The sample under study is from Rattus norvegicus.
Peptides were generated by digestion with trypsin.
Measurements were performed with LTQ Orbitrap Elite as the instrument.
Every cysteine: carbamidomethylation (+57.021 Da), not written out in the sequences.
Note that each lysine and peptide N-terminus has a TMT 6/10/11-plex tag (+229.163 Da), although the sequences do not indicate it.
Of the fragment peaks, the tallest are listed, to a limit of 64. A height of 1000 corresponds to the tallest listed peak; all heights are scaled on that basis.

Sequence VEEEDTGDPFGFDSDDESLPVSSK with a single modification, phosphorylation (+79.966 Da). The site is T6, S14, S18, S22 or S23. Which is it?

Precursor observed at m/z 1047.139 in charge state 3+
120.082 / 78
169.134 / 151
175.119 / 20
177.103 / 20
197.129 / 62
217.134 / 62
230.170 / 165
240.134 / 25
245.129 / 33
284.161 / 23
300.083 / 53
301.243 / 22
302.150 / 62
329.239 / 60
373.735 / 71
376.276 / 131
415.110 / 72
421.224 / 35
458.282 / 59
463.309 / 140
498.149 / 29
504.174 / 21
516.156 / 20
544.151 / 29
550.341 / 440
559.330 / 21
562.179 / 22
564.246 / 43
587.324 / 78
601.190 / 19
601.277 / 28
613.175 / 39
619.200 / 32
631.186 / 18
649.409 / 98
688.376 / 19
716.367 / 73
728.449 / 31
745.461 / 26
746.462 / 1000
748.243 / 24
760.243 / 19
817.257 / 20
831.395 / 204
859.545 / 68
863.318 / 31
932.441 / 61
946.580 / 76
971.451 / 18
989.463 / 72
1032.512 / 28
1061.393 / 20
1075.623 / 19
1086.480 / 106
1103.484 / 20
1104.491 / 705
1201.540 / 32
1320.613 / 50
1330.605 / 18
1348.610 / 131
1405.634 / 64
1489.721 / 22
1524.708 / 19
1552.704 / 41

Checked against y7 at 946.580 and y8 at 1075.623: S14 fits, no fit for S18. Judged by b7 at 989.463, b8 at 1104.491 and b10 at 1348.610, the fit is to S14 and not to T6. y3 at 550.341, y4 at 649.409 and y5 at 746.462 will fit S14 but will not fit S22. S14 bears the modification, and the peptide is VEEEDTGDPFGFDS(+79.97)DDESLPVSSK.

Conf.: 0.99
What each peak is:
120.082 → imm F
169.134 → internal PV-CO
197.129 → internal PV
217.134 → internal PF-CO
230.170 → tag ion
245.129 → internal PF
284.161 → internal PVS
301.243 → a1
302.150 → internal PFG
329.239 → b1
373.735 → y5 2+
376.276 → y1
458.282 → b2
463.309 → y2
550.341 → y3
559.330 → a3
564.246 → internal PFGFD
587.324 → b3
649.409 → y4
688.376 → a4
716.367 → b4
728.449 → y5-H2O
746.462 → y5
831.395 → b5
859.545 → y6
932.441 → b6
946.580 → y7
971.451 → b7-H2O
989.463 → b7
1075.623 → y8
1086.480 → b8-H2O
1104.491 → b8
1201.540 → b9
1320.613 → a10
1330.605 → b10-H2O
1348.610 → b10
1405.634 → b11
1489.721 → y12-H3PO4
1524.708 → a12
1552.704 → b12